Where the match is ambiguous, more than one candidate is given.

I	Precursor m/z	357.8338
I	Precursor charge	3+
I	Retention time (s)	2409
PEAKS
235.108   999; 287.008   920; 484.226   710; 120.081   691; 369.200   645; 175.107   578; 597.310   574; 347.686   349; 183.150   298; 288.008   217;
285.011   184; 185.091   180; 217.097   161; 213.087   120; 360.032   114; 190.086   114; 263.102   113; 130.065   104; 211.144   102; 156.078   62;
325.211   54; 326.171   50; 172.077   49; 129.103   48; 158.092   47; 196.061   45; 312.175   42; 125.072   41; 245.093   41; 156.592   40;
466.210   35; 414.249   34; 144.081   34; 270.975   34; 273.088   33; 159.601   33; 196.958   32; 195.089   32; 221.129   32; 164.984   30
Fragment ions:
312.175,y2+
156.592,y2++
369.200,y3+
484.226,y4+
597.310,y5+
347.686,y6++
263.102,b2+
158.092,y1-NH3+
466.210,y4-H2O+
245.093,b2-H2O+
235.108,a2+
183.150,internal PL-CO
185.091,internal DP-CO
195.089,internal GH
211.144,internal PL
213.087,internal DP
326.171,internal DPL
120.081,imm(F)
Leading candidate: DFDPLDGHR
Reliability: very high, 99%
Mods: none
Calculated mass: 1070.4781 Da
Error: +1.3 ppm
Explained intensity: 63%
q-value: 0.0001
Protein's organism: Brucella abortus
Measured neutral mass: 1070.480 Da
Order not shown by the fragments: D1-F2, H8-R9

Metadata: Organism(s): Brucella abortus. Sample details: strain: 104-M; material: cells. The digest was prepared with trypsin. What were the spectra measured on? Q Exactive.